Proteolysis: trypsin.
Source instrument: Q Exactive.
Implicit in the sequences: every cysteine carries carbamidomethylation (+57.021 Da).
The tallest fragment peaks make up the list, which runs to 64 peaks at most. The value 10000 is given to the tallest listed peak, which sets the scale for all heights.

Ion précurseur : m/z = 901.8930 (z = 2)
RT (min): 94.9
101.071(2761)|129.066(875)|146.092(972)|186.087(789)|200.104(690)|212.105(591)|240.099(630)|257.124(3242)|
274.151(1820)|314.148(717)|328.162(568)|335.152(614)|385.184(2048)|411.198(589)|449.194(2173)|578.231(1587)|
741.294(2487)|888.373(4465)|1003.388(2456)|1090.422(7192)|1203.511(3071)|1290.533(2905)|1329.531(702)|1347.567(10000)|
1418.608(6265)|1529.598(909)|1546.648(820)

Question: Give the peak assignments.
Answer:
- y2, 335.152
- y3, 449.194
- y4, 578.231
- y5, 741.294
- y6, 888.373
- y7, 1003.388
- y8, 1090.422
- y9, 1203.511
- y10, 1290.533
- y11, 1347.567
- y12, 1418.608
- y13, 1546.648
- b2, 129.066
- b3, 257.124
- b4, 385.184
- y11-H2O, 1329.531
- b3-NH3, 240.099
- a2, 101.071
- GQ internal, 186.087
- QA internal, 200.104
- GQQ internal, 314.148
- QQA internal, 328.162

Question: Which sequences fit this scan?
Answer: AGQQAGSLSDFYENCR
Conf.: 99%

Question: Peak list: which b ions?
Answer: b2, b3 and b4.